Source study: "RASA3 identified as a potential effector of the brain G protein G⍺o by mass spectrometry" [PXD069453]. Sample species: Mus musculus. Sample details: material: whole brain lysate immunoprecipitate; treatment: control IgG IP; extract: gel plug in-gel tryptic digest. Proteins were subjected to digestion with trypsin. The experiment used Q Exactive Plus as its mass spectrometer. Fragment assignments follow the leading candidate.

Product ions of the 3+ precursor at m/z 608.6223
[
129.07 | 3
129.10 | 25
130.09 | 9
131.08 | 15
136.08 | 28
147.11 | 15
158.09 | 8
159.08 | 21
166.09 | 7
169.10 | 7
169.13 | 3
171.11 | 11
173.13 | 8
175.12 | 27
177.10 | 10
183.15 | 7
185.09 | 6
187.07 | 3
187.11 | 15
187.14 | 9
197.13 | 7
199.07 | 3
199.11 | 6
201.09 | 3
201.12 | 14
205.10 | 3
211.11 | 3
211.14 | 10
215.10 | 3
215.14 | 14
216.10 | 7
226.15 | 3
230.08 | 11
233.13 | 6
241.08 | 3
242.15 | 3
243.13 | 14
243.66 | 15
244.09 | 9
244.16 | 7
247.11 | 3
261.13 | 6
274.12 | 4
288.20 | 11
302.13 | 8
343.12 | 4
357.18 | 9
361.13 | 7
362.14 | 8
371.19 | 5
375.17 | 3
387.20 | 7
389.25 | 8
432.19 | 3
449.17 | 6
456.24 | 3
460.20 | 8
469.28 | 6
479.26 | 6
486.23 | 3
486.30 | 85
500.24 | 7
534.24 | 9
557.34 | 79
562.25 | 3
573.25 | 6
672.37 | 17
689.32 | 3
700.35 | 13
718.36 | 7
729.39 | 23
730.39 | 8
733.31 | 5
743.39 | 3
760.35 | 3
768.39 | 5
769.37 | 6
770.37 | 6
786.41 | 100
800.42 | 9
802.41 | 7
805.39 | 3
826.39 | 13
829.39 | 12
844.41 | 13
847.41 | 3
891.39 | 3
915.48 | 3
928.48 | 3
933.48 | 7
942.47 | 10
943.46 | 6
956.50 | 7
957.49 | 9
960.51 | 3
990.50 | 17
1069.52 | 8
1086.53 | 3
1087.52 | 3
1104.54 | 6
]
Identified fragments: y1 175.12, y2 288.20, y3 389.25, y4 486.30, y4(2+) 243.66, y5 557.34, y6 672.37, y7 729.39, y8 786.41, y9 933.48, y10 990.50, y11 1104.54, b2 159.08, b4 361.13, b5 460.20, b9 891.39, y1-NH3 158.09, y4-NH3 469.28, y11-H2O 1086.53, y11-NH3 1087.52, b4-H2O 343.12, b8-CH4SO 770.37, a2 131.08, internal AP 169.10, internal PT-CO 171.11, internal GF-CO 177.10, internal DA 187.07, internal DV-CO 187.11, internal TL-CO 187.14, internal TL-H2O 197.13, internal PT 199.11, internal GF 205.10, internal DV 215.10, internal TL 215.14, internal GGD 230.08, internal M[+15.9949]L-CO 233.13, internal GDA 244.09, internal VM[+15.9949] 247.11, internal M[+15.9949]L 261.13, internal SDV 302.13, internal DVM[+15.9949] 362.14, internal M[+15.9949]LN 375.17, internal M[+15.9949]LNG 432.19, internal SDVM[+15.9949] 449.17
What it could be:
1. ASSDVM[+15.9949]LNGFGGDAPTLR: 0.99
Modified residues: oxidation on M6
Monoisotopic mass: 1822.8520 Da
Mass error: -3.8 ppm
Explained intensity: 61%
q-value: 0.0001
Source protein: Ankyrin-2 (Ank2, Q8C8R3)
Residues: 1209-1226
Organism: Mus musculus
Observed mass: 1822.845 Da
Residues whose order the peaks leave open: A1-S2, S3-D4, M6-L7